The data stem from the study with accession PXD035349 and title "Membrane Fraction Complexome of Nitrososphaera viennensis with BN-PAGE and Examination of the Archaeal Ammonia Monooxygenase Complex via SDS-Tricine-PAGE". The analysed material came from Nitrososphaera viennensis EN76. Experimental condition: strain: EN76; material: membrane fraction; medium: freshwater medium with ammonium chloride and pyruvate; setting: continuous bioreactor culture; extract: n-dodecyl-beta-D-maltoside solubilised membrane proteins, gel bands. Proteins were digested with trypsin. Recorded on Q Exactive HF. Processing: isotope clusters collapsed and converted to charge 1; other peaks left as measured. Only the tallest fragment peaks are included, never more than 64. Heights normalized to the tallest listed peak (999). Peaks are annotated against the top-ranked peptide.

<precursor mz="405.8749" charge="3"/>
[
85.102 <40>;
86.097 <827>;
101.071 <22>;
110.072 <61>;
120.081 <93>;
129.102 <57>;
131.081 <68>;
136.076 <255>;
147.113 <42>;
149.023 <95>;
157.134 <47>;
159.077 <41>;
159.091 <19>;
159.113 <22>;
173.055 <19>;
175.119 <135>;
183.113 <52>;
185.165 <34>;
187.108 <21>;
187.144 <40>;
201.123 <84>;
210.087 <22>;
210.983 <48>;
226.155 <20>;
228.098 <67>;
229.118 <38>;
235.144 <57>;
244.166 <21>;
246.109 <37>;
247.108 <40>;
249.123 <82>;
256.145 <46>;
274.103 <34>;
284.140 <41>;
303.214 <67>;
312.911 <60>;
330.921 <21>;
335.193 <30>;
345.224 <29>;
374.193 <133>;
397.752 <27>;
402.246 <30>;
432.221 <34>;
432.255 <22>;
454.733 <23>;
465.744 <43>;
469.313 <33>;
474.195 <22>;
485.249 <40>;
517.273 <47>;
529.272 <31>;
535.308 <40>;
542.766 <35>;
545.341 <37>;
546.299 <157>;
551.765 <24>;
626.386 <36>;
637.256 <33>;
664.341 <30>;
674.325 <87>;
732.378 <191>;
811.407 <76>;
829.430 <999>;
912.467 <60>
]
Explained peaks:
175.119 y1
303.214 y2
432.255 y3
546.299 y4
732.378 y5
829.430 y6
465.744 y7++
551.765 y9++
229.118 b2
529.272 y4-NH3
912.467 y7-H2O
485.249 y8-H2O++
542.766 y9-H2O++
201.123 a2
131.081 int(GT-CO)
159.077 int(GT)
173.055 int(DG)
256.145 int(PW-CO)
274.103 int(DGT)
284.140 int(PW)
86.097 imm(L/I)
159.091 imm(W)
Shortlist: {"LDGTPWNEKR": "99%"}
Mass error: -1.2 ppm
Share of listed intensity explained: 59%
Bonds covered: 9 of 9
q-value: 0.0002
Protein match: Pentapeptide repeat protein (NVIE_002630, A0A060HCK2)